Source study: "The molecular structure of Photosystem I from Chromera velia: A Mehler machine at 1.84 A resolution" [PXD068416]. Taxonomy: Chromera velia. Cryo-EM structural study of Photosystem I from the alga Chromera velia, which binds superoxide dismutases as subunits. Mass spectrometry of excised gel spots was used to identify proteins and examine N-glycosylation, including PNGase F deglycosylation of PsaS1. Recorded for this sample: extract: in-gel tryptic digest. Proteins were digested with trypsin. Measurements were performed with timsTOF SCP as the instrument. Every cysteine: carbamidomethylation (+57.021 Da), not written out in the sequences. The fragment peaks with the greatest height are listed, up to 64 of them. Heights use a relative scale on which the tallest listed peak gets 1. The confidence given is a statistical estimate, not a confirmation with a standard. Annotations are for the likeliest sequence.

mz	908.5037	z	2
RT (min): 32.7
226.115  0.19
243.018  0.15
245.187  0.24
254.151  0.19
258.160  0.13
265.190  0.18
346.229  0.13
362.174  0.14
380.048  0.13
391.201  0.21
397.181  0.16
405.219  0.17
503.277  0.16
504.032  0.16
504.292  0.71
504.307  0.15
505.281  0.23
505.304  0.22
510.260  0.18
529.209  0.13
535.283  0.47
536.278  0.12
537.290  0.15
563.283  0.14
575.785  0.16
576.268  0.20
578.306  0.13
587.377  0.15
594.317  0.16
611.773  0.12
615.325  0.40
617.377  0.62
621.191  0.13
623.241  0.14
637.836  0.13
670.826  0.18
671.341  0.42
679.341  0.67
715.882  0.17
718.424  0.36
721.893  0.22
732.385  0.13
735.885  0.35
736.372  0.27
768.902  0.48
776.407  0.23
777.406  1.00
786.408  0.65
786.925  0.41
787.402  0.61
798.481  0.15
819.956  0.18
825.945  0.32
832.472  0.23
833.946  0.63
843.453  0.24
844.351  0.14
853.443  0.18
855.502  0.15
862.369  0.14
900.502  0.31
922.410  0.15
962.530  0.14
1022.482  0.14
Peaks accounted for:
y2 +IL	245.187
y3 +T	346.229
y5 +QL	587.377
y7 +PN	798.481
y8 +G	855.502
b2 +TR	258.160
b3 +F	405.219
b4 +V	504.292
b5 +L	617.377
b6 +T	718.424
b7 +N	832.472
b11++	615.325
b12++ +Q	679.341
b13++ +L	735.885
b14++ +T	786.408
b12-NH3++	670.826
b14-H2O++	777.406
b15-H2O++	833.946
int GPNQ	397.181
Rank 1: TRFVLTNEGPNQLTIL
P(correct): 99%
PTMs: none
Molecular formula: C81H134N22O25
Intensity explained: 43%
Bond coverage: 12 of 15
Protein: photosystem I (psaB, D9IXI4)
Order taken from the database: T1-R2, P10-N11